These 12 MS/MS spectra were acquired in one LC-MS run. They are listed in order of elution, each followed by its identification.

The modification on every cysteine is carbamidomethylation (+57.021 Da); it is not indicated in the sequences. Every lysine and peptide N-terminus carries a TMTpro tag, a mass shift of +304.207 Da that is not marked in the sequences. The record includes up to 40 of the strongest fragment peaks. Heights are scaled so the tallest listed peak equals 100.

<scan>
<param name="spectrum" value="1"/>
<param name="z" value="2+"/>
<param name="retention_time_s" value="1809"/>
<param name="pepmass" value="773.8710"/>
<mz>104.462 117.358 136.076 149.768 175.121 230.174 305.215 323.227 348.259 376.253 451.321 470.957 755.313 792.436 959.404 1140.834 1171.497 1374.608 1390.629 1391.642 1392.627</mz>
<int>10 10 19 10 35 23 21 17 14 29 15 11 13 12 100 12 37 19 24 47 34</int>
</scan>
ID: APDGFYCQER (prob. 0.90)
Monoisotopic mass: 1545.7207 Da | Matched intensity: 55%
Fragment annotation:
136.076 → Y immonium
175.121 → y1
305.215 → whole tag
348.259 → a1
376.253 → b1
755.313 → y5
792.436 → b5
959.404 → y7
1171.497 → y9

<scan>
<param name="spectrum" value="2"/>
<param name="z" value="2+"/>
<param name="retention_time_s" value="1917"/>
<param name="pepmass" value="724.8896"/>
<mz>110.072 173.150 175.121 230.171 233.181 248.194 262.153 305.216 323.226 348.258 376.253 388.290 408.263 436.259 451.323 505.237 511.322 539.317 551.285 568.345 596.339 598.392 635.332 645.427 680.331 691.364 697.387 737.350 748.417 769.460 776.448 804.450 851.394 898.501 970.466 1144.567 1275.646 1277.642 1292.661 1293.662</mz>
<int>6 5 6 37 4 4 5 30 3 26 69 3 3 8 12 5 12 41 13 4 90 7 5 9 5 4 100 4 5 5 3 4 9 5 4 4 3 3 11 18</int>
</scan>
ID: MDEGNFK (prob. 0.90)
Monoisotopic mass: 1447.7626 Da | Matched intensity: 17%
Fragment annotation:
305.216 → whole tag
408.263 → a1
436.259 → b1
451.323 → y1
551.285 → b2
598.392 → y2
680.331 → b3
737.350 → b4
769.460 → y4
851.394 → b5
898.501 → y5

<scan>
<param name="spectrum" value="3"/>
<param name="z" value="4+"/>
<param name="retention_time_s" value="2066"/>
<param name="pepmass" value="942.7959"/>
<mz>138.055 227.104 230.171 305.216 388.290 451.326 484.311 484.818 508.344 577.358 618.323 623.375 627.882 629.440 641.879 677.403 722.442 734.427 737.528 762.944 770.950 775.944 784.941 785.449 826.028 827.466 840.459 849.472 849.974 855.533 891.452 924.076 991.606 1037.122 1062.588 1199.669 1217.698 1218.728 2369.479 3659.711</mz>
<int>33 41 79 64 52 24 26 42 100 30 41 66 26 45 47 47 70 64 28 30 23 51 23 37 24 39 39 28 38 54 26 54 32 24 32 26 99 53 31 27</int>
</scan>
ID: KTEVSEANTEPEPVKPEGLVVNGK (prob. 0.90)
Monoisotopic mass: 3767.1463 Da | Matched intensity: 45%
Fragment annotation:
305.216 → whole tag
451.326 → y1
484.311 → b3^2+
508.344 → y2
577.358 → b5^2+
629.440 → internal PVK
641.879 → b6^2+
677.403 → b7^2+
734.427 → b8^2+
737.528 → b1
775.944 → b9-H2O^2+
784.941 → b9^2+
785.449 → b9^2+ 13C
840.459 → b10-H2O^2+
849.472 → b10^2+
849.974 → b10^2+ 13C
855.533 → internal PEPVK
1199.669 → y17-NH3^2+

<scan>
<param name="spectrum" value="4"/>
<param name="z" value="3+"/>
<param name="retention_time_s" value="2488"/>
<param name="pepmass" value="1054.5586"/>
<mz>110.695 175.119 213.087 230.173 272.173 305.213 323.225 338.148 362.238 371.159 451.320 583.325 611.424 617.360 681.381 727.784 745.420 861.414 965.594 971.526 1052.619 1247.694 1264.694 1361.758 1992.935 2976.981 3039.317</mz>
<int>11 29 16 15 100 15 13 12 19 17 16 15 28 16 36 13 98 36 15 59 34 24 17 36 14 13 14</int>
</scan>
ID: GPSAQPEPDTGVTASTPPDSPQEPLLLR (prob. 0.90)
Monoisotopic mass: 3160.6213 Da | Matched intensity: 63%
Fragment annotation:
175.119 → y1
213.087 → internal PD
305.213 → whole tag
362.238 → b1
371.159 → internal PDTG
611.424 → y5
617.360 → b4
681.381 → y12^2+
745.420 → b5
965.594 → y8
971.526 → b7
1052.619 → y9
1247.694 → y11-NH3
1264.694 → y11
1361.758 → y12

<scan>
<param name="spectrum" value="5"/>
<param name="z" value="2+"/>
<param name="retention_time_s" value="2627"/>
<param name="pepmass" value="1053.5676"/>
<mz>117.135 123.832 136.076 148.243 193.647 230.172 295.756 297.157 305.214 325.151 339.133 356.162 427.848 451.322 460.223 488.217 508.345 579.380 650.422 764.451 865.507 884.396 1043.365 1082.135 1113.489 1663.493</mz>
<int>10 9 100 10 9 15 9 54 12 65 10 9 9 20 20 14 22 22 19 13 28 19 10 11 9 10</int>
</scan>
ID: VVFNTM(ox)QSGQWGK (prob. 0.90)
Monoisotopic mass: 2105.1225 Da | Matched intensity: 19%
Fragment annotation:
305.214 → whole tag
451.322 → y1
508.345 → y2
650.422 → b3
865.507 → b5

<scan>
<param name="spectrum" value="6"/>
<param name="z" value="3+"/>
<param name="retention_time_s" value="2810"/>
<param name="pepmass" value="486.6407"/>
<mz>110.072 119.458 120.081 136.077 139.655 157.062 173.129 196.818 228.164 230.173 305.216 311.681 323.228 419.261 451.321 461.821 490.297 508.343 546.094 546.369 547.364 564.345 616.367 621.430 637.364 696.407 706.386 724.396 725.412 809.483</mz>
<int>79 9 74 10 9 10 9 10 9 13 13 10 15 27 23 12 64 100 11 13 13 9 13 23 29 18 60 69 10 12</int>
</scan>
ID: NAFSLLGK (prob. 0.99)
Monoisotopic mass: 1456.8899 Da | Matched intensity: 65%
Fragment annotation:
120.081 → F immonium
305.216 → whole tag
419.261 → b1
451.321 → y1
490.297 → b2
508.343 → y2
621.430 → y3
637.364 → b3
696.407 → a4
706.386 → b4-H2O
724.396 → b4

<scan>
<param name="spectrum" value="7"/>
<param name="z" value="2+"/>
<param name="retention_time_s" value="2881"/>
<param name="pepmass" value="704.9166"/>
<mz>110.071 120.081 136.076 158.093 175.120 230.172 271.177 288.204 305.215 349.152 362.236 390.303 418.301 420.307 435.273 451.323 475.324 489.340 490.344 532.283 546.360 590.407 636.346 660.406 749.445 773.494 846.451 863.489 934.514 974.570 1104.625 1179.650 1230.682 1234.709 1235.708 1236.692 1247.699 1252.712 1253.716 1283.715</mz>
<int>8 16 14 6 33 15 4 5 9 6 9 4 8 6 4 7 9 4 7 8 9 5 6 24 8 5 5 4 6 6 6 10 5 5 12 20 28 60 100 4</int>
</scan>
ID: GIANLSNFIR (prob. 0.99)
Monoisotopic mass: 1407.8159 Da | Matched intensity: 37%
Fragment annotation:
120.081 → F immonium
158.093 → y1-NH3
175.120 → y1
271.177 → y2-NH3
288.204 → y2
305.215 → whole tag
349.152 → internal SNF
362.236 → b1
435.273 → y3
475.324 → b2
532.283 → y4-NH3
546.360 → b3
636.346 → y5
660.406 → b4
749.445 → y6
773.494 → b5
846.451 → y7-NH3
863.489 → y7
934.514 → y8
974.570 → b7
1234.709 → b9

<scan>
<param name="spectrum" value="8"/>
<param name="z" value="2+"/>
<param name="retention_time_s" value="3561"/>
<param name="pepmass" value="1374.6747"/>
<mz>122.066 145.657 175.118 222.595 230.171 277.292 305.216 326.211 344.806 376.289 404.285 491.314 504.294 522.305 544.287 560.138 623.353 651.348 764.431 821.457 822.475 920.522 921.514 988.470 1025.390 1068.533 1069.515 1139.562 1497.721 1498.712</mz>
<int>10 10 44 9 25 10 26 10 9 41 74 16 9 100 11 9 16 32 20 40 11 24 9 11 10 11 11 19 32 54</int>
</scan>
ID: VSCLGVTDDGMAVATGSWDSFLR (prob. 0.90)
Monoisotopic mass: 2747.3219 Da | Matched intensity: 69%
Fragment annotation:
175.118 → y1
305.216 → whole tag
376.289 → a1
404.285 → b1
491.314 → b2
504.294 → y4-H2O
522.305 → y4
623.353 → a3
651.348 → b3
764.431 → b4
821.457 → b5
920.522 → b6
1139.562 → y10
1497.721 → y14

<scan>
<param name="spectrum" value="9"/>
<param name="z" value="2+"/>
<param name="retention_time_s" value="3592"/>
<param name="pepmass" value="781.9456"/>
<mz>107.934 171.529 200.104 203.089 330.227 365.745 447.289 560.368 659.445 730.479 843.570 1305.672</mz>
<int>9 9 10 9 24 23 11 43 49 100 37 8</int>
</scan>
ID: AALVALMAQEEL (prob. 0.90)
Monoisotopic mass: 1561.8710 Da | Matched intensity: 75%
Fragment annotation:
200.104 → internal AQ
447.289 → b2
560.368 → b3
659.445 → b4
730.479 → b5
843.570 → b6

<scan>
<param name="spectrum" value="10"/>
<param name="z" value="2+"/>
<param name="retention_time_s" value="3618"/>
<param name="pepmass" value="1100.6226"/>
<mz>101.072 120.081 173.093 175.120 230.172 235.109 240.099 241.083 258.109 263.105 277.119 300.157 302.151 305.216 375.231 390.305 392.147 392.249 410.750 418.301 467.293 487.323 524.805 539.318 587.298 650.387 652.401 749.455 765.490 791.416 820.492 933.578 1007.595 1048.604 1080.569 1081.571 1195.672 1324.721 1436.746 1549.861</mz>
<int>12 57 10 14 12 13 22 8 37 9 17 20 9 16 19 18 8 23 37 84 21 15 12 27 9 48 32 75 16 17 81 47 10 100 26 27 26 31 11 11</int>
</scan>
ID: SFIIQNIPGFWVTAFR (prob. 0.90)
Monoisotopic mass: 2199.2165 Da | Matched intensity: 24%
Fragment annotation:
101.072 → Q immonium
120.081 → F immonium
175.120 → y1
305.216 → whole tag
392.249 → b1
539.318 → b2
652.401 → b3
765.490 → b4
1007.595 → b6
1080.569 → y9
1081.571 → y9 13C

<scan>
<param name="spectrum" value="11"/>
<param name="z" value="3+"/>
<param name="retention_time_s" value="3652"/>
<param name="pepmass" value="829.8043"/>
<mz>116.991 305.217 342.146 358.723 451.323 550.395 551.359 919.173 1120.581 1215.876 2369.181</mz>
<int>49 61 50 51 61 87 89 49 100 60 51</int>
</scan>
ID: FVPDLEDIVSFEELVK (prob. 0.90)
Monoisotopic mass: 2486.3805 Da | Matched intensity: 56%
Fragment annotation:
305.217 → whole tag
451.323 → y1
550.395 → y2
551.359 → b2
1120.581 → b7

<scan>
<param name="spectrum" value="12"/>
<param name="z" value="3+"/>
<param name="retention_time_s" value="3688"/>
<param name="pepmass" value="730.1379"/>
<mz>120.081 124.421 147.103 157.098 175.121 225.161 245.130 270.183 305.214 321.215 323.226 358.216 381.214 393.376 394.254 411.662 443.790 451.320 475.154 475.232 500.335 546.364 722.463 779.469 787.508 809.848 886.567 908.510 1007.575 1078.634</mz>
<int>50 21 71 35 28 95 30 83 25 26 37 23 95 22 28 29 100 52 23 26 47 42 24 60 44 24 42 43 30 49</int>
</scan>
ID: AGIIQVLLEAVAIAAK (prob. 0.90)
Monoisotopic mass: 2187.3852 Da | Matched intensity: 16%
Fragment annotation:
305.214 → whole tag
451.320 → y1
546.364 → b3
787.508 → b5
886.567 → b6

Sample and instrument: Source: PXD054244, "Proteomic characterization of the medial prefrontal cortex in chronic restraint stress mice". This sample is of Mus musculus origin. Chronic restraint stress was used to model depression in mice, and proteins of the medial prefrontal cortex were compared between stressed and control mice by TMT-labelled quantitative proteomics. Differential proteins were analysed for functional enrichment, pointing to synaptic function, autophagy and Wnt2b/beta-catenin signalling. Medial prefrontal cortex lysed in SDS buffer with protease inhibitors, reduced with DTT, alkylated with iodoacetamide, acetone precipitated, digested, TMT labelled; LC-MS/MS on Orbitrap Fusion Lumos. Sample conditions: material: medial prefrontal cortex. Digest: trypsin. Measurements were performed with Orbitrap Fusion Lumos as the instrument.